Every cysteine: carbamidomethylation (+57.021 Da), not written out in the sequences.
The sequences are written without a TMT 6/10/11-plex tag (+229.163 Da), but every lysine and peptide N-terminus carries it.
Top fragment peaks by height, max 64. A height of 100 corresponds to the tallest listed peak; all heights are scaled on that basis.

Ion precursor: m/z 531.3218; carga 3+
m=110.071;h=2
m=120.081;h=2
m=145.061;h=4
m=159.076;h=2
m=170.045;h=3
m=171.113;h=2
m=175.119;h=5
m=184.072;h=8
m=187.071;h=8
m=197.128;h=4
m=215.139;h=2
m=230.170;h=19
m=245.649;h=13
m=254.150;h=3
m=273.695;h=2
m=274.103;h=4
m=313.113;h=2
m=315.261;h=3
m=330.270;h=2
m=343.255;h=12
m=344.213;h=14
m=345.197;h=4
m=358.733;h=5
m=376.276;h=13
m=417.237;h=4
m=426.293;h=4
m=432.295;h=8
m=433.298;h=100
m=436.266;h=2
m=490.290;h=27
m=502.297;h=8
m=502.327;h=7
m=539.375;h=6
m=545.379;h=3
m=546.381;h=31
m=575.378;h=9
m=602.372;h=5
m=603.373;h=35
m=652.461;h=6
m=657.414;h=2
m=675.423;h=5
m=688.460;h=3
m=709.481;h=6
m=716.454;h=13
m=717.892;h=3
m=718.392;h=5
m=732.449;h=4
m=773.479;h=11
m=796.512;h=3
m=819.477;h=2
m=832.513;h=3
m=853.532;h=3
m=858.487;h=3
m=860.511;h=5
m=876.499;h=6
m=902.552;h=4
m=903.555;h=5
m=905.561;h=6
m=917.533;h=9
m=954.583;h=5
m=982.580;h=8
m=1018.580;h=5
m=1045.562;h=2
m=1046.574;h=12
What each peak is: {"433.298": "y2", "603.373": "b3", "546.381": "y3", "490.290": "b2", "230.170": "tag ion", "716.454": "b4", "376.276": "y1", "1046.574": "b8", "343.255": "b1", "773.479": "b5", "575.378": "a3", "917.533": "b7", "187.071": "internal GE", "982.580": "b8-CH4SO", "876.499": "y7", "539.375": "b3-CH4SO", "652.461": "b4-CH4SO", "709.481": "b5-CH4SO", "1018.580": "a8", "675.423": "y4", "860.511": "b6", "732.449": "y5", "417.237": "y10+++", "274.103": "internal SGE", "426.293": "b2-CH4SO", "145.061": "internal GS", "315.261": "a1", "858.487": "y7-H2O", "853.532": "b7-CH4SO", "832.513": "a6", "796.512": "b6-CH4SO", "688.460": "a4", "273.695": "y3++", "657.414": "y4-H2O", "159.076": "internal GE-CO", "819.477": "y6", "171.113": "internal LG"}
ID: LM[+15.9949]LLGSGELGK (prob. 99%)
Elemental formula: C65[13C]8H128N14[15N]2O20S
Theoretical neutral mass: 1590.9421 Da
Matched intensity: 75%
Bond coverage: 10 of 10
Precursor neutral mass: 1590.944 Da

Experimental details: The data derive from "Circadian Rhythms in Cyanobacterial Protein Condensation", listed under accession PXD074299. Species: Synechococcus elongatus PCC 7942 = FACHB-805. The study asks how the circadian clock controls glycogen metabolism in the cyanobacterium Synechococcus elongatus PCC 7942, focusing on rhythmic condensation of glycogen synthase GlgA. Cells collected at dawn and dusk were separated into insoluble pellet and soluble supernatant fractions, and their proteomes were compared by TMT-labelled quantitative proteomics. Cleaved with trypsin. These are HCD spectra acquired on Orbitrap Fusion Lumos.